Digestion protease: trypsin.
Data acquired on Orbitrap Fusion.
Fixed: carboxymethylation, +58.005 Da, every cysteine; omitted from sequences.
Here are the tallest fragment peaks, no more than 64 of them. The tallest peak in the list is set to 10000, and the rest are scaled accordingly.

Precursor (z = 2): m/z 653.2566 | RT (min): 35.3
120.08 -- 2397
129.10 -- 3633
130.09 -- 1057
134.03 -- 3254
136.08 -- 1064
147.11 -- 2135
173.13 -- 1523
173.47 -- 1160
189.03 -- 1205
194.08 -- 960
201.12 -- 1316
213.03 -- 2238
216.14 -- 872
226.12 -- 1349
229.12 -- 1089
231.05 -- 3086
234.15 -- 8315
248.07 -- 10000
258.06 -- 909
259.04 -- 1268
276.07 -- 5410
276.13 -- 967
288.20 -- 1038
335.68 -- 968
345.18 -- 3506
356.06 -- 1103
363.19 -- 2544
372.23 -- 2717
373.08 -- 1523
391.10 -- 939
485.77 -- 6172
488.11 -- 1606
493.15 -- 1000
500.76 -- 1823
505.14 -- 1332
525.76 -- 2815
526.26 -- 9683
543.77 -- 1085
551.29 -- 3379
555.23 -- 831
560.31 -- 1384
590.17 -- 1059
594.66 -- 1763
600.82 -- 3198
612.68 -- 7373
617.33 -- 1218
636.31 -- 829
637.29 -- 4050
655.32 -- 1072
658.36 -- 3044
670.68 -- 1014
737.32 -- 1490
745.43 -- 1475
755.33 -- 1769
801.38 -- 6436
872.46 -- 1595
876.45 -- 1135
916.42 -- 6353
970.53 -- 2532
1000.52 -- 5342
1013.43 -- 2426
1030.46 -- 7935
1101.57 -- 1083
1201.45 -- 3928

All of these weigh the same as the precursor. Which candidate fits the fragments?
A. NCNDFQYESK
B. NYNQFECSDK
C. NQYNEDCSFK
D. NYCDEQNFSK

The answer is A. Number of matched b and y ions: 9 for A, 1 for B, 1 for C and 2 for D.

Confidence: high
Identified fragments: [(248.07, "a2"), (526.26, "y4"), (234.15, "y2"), (1030.46, "y8"), (801.38, "y6"), (916.42, "y7"), (276.07, "b2"), (637.29, "y5-NH3"), (129.10, "y1-H2O"), (345.18, "y3-H2O"), (363.19, "y3"), (1013.43, "y8-NH3"), (120.08, "Imm-F"), (147.11, "y1"), (488.11, "b4-NH3"), (373.08, "b3-NH3"), (505.14, "b4"), (259.04, "b2-NH3"), (136.08, "Imm-Y"), (130.09, "y1-NH3"), (276.13, "int. FQ"), (391.10, "int. CND"), (258.06, "b2-H2O"), (216.14, "y2-H2O"), (636.31, "y5-H2O")]